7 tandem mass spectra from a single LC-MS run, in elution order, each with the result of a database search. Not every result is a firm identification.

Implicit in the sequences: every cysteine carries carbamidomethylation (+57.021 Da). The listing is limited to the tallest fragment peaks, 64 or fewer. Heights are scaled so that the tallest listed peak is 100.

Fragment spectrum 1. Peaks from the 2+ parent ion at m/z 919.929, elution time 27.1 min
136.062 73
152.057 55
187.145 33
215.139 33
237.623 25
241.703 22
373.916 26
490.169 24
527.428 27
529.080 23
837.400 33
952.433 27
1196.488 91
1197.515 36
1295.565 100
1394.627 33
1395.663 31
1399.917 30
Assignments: 187.145 -> a2 | 215.139 -> b2 | 837.400 -> y8 | 952.433 -> y9 | 1196.488 -> y11 | 1295.565 -> y12 | 1394.627 -> y13
Putative IDs:
#1 ITETVVDEDGNSTTETK (90%)

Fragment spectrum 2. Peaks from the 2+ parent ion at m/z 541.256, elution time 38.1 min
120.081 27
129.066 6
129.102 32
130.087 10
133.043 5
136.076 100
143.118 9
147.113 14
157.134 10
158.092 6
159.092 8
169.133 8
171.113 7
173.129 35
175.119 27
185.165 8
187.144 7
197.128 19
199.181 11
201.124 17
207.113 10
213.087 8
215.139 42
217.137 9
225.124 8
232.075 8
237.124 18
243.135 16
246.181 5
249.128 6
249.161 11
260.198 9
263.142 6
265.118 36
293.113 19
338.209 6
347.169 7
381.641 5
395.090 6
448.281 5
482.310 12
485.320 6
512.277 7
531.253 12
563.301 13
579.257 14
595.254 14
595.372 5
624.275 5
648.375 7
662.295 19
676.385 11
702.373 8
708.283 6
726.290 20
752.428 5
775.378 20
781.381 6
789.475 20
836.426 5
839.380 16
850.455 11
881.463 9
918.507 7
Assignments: 158.092 -> y1-NH3 | 175.119 -> y1 | 215.139 -> a2 | 225.124 -> b2-H2O | 243.135 -> b2 | 338.209 -> b3-H2O | 347.169 -> y3 | 531.253 -> y5-CH4SO | 595.254 -> y5 | 662.295 -> y6-CH4SO | 708.283 -> y6-H2O | 726.290 -> y6 | 775.378 -> y7-CH4SO | 839.380 -> y7
Putative IDs:
#1 ELLMTM(+15.99)GDR (65%)
#2 ELLM(+15.99)TMGDR (35%)

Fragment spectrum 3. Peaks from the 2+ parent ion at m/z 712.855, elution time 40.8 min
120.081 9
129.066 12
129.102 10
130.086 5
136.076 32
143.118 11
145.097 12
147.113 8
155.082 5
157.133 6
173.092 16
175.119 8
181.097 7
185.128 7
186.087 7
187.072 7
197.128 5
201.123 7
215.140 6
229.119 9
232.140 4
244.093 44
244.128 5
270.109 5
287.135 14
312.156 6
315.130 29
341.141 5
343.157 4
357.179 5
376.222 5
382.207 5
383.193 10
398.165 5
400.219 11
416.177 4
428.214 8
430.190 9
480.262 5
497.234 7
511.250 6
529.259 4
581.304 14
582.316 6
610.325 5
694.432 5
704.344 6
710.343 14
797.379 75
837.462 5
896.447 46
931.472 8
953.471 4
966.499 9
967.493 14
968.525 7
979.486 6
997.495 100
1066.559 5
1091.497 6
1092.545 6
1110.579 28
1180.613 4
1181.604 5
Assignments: 120.081 -> F immonium | 129.066 -> b2 | 157.133 -> internal AL-CO | 175.119 -> y1 | 185.128 -> internal AL | 187.072 -> internal AD | 197.128 -> internal LT-H2O | 201.123 -> internal TV | 215.140 -> internal LT | 232.140 -> y2 | 244.093 -> b3 | 287.135 -> a4 | 315.130 -> b4 | 400.219 -> a5 | 428.214 -> b5 | 480.262 -> y4 | 511.250 -> b6-H2O | 529.259 -> b6 | 581.304 -> y5 | 610.325 -> b7-H2O | 704.344 -> prec-NH3++ | 710.343 -> y6 | 797.379 -> y7 | 896.447 -> y8 | 979.486 -> y9-H2O | 997.495 -> y9 | 1110.579 -> y10
Putative IDs:
#1 GADALTVSETTFGR (99%)

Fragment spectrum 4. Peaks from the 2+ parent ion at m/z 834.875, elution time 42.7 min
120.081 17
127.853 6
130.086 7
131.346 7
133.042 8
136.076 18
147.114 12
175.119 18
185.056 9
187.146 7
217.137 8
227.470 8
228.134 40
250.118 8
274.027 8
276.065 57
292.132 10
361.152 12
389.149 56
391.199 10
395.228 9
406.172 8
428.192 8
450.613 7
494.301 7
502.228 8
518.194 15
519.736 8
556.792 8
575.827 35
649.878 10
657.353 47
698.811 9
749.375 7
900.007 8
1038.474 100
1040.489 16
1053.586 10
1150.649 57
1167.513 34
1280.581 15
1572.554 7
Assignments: 133.042 -> a1 | 136.076 -> Y immonium | 175.119 -> y1 | 276.065 -> b2 | 361.152 -> a3 | 389.149 -> b3 | 502.228 -> b4 | 519.736 -> y9++ | 1038.474 -> y9 | 1167.513 -> y10 | 1280.581 -> y11
Putative IDs:
#1 CDILEPATMQGYDR (90%)

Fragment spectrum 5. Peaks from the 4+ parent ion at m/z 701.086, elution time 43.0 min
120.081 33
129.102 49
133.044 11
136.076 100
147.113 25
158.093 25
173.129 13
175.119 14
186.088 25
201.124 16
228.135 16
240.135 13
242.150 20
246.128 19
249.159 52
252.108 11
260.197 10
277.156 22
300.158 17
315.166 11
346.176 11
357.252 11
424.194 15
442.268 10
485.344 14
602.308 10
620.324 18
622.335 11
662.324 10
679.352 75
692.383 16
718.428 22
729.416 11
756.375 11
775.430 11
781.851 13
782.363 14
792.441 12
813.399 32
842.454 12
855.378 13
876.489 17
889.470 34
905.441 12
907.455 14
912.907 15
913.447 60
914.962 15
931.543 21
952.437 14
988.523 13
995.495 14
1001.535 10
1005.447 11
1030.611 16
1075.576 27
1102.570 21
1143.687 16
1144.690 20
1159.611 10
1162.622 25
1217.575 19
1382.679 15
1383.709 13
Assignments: 120.081 -> F immonium | 136.076 -> Y immonium | 158.093 -> y1-NH3 | 175.119 -> y1 | 228.135 -> internal LGG | 252.108 -> b2 | 300.158 -> internal ADL | 424.194 -> b4 | 602.308 -> b6-H2O | 620.324 -> b6 | 622.335 -> y5 | 662.324 -> y6-NH3 | 679.352 -> y6 | 781.851 -> b15++ | 792.441 -> y7 | 855.378 -> b16++ | 889.470 -> y8-H2O | 907.455 -> y8 | 1005.447 -> b19++
Putative IDs:
#1 HNTAPVLNGGYHGEDFNADLGGINYR (90%)

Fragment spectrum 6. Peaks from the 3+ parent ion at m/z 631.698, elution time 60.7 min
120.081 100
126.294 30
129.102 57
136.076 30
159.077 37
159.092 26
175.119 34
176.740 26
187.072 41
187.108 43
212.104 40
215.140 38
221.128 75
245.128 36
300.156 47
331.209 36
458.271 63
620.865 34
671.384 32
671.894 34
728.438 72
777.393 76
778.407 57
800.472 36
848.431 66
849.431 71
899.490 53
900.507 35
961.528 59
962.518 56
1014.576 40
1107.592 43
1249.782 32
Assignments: 175.119 -> y1 | 212.104 -> b3 | 221.128 -> y4-NH3++ | 245.128 -> y2-NH3 | 458.271 -> y4 | 620.865 -> y11++ | 671.384 -> y12++ | 800.472 -> y7 | 1014.576 -> y9
Putative IDs:
#1 GGPNIITLLDVVKDPVSR (90%)

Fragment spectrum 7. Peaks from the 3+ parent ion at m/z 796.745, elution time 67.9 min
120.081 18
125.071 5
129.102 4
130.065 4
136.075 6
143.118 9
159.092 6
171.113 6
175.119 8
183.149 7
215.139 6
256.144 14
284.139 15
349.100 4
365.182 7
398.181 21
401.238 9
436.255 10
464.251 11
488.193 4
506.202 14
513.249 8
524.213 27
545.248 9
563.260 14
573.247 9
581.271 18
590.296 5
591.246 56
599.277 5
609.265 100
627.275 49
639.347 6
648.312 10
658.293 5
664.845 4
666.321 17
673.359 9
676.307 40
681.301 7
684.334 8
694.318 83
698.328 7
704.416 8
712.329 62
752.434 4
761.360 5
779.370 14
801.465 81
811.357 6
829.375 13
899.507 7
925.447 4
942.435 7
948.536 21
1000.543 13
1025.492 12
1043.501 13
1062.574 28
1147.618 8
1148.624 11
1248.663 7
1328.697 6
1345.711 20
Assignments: 120.081 -> F immonium | 159.092 -> W immonium | 175.119 -> y1 | 349.100 -> internal CGM | 365.182 -> b4-NH3 | 398.181 -> internal PWN | 401.238 -> y7++ | 464.251 -> b5-NH3 | 513.249 -> internal PVGVC | 545.248 -> internal PWNF | 664.845 -> y11-NH3++ | 673.359 -> y11++ | 681.301 -> b7-NH3 | 698.328 -> b7 | 704.416 -> y6 | 801.465 -> y7 | 811.357 -> b8-H2O | 829.375 -> b8 | 948.536 -> y8 | 1025.492 -> b10-H2O | 1043.501 -> b10 | 1062.574 -> y9 | 1248.663 -> y10 | 1328.697 -> y11-NH3 | 1345.711 -> y11
Putative IDs:
#1 QPVGVCGMITPWNFPLAMITR (99%)

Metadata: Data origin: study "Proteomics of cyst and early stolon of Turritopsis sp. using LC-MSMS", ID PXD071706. Sample details: organism: Turritopsis sp; material: early stolon; treatment: mechanical injury. Protein digestion was performed with trypsin. For these measurements the instrument was LTQ Orbitrap and fragmentation was done by HCD.